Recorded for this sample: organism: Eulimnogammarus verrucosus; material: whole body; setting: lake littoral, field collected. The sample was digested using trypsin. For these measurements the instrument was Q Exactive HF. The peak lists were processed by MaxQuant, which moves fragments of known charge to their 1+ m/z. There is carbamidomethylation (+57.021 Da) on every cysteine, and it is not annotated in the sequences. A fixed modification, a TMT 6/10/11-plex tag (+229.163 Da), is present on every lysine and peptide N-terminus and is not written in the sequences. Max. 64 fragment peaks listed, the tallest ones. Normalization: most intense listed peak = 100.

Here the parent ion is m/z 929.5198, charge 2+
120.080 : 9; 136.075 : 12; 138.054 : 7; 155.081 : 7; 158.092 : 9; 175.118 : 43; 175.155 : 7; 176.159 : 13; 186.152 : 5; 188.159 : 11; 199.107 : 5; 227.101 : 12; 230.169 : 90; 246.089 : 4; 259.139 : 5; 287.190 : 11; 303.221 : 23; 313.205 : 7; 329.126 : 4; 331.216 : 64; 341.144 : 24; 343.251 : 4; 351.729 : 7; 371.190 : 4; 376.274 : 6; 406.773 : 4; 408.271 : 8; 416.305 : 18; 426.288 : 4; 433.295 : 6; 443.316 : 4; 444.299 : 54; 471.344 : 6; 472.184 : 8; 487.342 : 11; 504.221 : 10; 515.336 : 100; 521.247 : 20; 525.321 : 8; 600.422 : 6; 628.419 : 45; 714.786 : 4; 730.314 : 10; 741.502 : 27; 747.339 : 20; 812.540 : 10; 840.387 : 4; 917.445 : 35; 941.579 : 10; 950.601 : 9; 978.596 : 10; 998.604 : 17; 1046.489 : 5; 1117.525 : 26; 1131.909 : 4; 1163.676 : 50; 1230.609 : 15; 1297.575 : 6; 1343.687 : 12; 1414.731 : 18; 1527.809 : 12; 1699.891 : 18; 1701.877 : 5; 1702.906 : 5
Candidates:
* TIAIIAEGIPENMTR: 99%
Modifications: only the fixed ones; Theoretical neutral mass: 1857.0233 Da; Mass error: +1.0 ppm; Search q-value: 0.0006; Stretches of unproven order: P10-E11, N12-T14
Marked peaks: y1-NH3 158.092 | y1 175.118 | internal-PE-CO 199.107 | internal-PE 227.101 | whole tag 230.169 | internal-NM 246.089 | y2-NH3 259.139 | a1 303.221 | b1 331.216 | internal-PEN 341.144 | internal-IAEG 371.190 | a2 416.305 | b2-H2O 426.288 | b2 444.299 | internal-PENM 472.184 | a3 487.342 | y4-NH3 504.221 | b3 515.336 | y4 521.247 | a4 600.422 | b4 628.419 | y6-NH3 730.314 | b5 741.502 | y6 747.339 | b6 812.540 | y8 917.445 | b7 941.579 | b8 998.604 | y9 1046.489 | y10 1117.525 | y11 1230.609 | y12 1343.687 | y13 1414.731 | y14 1527.809